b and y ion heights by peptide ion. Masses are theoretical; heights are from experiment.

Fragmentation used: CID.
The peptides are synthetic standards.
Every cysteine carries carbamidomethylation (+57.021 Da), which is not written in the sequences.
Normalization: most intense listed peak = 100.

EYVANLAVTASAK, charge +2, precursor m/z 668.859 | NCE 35
218.1499 2 y2
293.1132 12 b2
305.1819 14 y3
376.2191 15 y4
392.1816 10 b3
463.2187 5 b4
473.2718 3 y10²⁺
477.2667 60 y5
522.8060 12 y11²⁺
576.3351 53 y6
577.2617 16 b5
604.3377 4 y12²⁺
647.3723 100 y7
690.3457 14 b6
760.4564 50 y8
761.3828 23 b7
860.4512 9 b8
874.4993 53 y9
945.5364 71 y10
961.4989 5 b9
1032.5360 5 b10
1044.6047 30 y11
1119.5681 3 b11
1190.6052 2 b12

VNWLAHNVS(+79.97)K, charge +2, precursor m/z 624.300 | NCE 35
214.1186 33 b2
314.1112 26 y2
361.1927 1 b6²⁺
368.1629 2 y6²⁺
400.1979 100 b3
413.1796 17 y3
467.7483 18 b8²⁺
513.2820 56 b4
517.7446 43 y8²⁺
527.2225 24 y4
551.2475 11 b9²⁺
584.3191 84 b5
664.2814 57 y5
721.3780 45 b6
735.3185 78 y6
835.4210 18 b7
848.4026 36 y7
934.4894 63 b8
1034.4819 24 y8
1101.4877 6 b9

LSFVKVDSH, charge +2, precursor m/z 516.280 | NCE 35
156.0768 8 y1
201.1234 6 b2
243.1088 54 y2
293.1532 2 y5²⁺
342.6874 5 y6²⁺
348.1918 10 b3
358.1357 8 y3
395.2289 1 b7²⁺
416.2216 89 y7²⁺
438.7449 2 b8²⁺
447.2602 12 b4
457.2041 25 y4
459.7376 68 y8²⁺
575.3552 4 b5
585.2991 47 y5
674.4236 12 b6
684.3675 34 y6
789.4505 100 b7
831.4359 24 y7
876.4825 16 b8
918.4680 7 y8

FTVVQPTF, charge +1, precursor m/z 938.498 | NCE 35
267.1339 1 y2
348.1918 7 b3
364.1867 24 y3
447.2602 24 b4
492.2453 22 y4
575.3188 100 b5
591.3137 7 y5
672.3715 7 b6
690.3821 4 y6
773.4192 17 b7

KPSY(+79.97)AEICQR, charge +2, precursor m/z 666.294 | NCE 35
226.1550 33 b2
303.1775 4 y2
463.2082 21 y3
553.7205 2 y8²⁺
556.2167 1 b4
576.2922 20 y4
579.2385 6 b9²⁺
602.2468 100 y9²⁺
627.2538 9 b5
705.3348 7 y5
756.2964 11 b6
776.3719 9 y6
869.3804 16 b7
1019.4016 33 y7
1029.4111 4 b8
1106.4336 43 y8
1157.4697 5 b9
1203.4865 13 y9

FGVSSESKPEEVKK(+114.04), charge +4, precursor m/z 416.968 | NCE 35
130.4218 8 y2³⁺
195.1290 2 y2²⁺
205.0972 46 b2
206.4588 4 y4³⁺
244.6632 9 y3²⁺
261.1557 2 y1
304.1656 32 b3
309.1845 5 y4²⁺
324.5222 1 y7³⁺
353.5329 54 y8³⁺
373.7058 31 y5²⁺
389.2507 67 y2
391.1976 16 b4
396.5471 32 y9³⁺
422.2322 10 y6²⁺
425.5577 7 y10³⁺
454.5684 72 y11³⁺
460.2296 15 b9²⁺
468.9050 7 b13³⁺
478.2296 11 b5
486.2797 17 y7²⁺
487.5912 47 y12³⁺
488.3191 52 y3
506.5984 47 y13³⁺
524.7509 16 b10²⁺
529.7957 100 y8²⁺
589.2722 31 b11²⁺
594.3170 39 y9²⁺
607.2722 8 b6
617.3617 6 y4
637.8329 40 y10²⁺
638.8064 40 b12²⁺
681.3490 89 y11²⁺
694.3043 4 b7
702.8539 23 b13²⁺
730.8832 5 y12²⁺
746.4043 2 y5
822.3992 3 b8
843.4570 6 y6

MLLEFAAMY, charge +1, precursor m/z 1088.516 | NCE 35
487.2585 3 b4
602.2643 4 y5
634.3269 4 b5
705.3640 13 b6
731.3069 8 y6
776.4011 58 b7
844.3909 2 y7
907.4416 100 b8
957.4750 2 y8